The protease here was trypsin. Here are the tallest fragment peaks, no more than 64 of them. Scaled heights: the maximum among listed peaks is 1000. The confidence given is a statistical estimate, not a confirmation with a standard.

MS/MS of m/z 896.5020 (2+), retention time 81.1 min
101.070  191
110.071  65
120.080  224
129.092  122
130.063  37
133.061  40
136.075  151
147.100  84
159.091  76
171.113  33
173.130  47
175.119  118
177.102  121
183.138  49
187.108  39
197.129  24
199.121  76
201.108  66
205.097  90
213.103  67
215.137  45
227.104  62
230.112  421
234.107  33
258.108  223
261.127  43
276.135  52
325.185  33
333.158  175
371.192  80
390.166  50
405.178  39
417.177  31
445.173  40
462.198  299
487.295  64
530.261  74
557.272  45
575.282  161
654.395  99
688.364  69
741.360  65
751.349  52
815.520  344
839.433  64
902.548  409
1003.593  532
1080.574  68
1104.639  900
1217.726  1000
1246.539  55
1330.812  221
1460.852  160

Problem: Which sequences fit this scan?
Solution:
1) GFQEILTTSPAVLFIR (99%)

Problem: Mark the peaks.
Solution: immonium Q = 101.070, immonium F = 120.080, int(AV) = 171.113, y1 = 175.119, a2 = 177.102, int(LT-H2O) = 197.129, b2 = 205.097, int(LT) = 215.137, int(QE-CO) = 230.112, int(QE) = 258.108, int(FQ) = 276.135, b3 = 333.158, int(QEI) = 371.192, int(FQE) = 405.178, b4-NH3 = 445.173, b4 = 462.198, b5-H2O = 557.272, b5 = 575.282, b6 = 688.364, y7 = 815.520, y8 = 902.548, y9 = 1003.593, y10 = 1104.639, y11 = 1217.726, y12 = 1330.812

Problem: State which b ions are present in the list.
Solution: b2, b3, b4, b5 and b6.

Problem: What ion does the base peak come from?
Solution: The ion at m/z 1217.726 is y11, corresponding to the last 11 residues (LTTSPAVLFIR), charge 1+.